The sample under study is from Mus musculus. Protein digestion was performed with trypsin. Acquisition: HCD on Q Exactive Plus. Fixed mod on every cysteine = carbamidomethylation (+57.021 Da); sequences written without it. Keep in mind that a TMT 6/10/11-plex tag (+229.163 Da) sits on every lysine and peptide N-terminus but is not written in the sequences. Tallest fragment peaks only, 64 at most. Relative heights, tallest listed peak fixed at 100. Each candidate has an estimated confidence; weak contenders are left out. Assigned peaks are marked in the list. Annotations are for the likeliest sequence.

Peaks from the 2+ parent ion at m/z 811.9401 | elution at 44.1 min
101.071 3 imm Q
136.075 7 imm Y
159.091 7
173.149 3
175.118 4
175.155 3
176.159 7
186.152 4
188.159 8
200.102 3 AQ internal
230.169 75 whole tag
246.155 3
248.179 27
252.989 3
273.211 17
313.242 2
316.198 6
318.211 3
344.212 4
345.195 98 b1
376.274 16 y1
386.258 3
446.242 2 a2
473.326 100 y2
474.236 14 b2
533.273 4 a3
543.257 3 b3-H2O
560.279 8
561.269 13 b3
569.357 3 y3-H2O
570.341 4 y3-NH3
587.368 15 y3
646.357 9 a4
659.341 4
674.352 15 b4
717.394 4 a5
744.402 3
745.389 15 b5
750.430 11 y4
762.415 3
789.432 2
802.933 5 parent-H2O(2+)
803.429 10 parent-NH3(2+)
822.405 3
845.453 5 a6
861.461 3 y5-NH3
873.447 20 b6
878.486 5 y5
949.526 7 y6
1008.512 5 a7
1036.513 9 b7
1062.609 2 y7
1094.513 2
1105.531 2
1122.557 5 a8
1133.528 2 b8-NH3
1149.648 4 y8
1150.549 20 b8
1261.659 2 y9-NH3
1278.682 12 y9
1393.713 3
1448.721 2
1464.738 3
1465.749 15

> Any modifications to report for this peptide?
Yes. Modification(s): deamidation on N1.

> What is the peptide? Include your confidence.
N[Deamidated]ESLAQYNPK
Match confidence: 0.99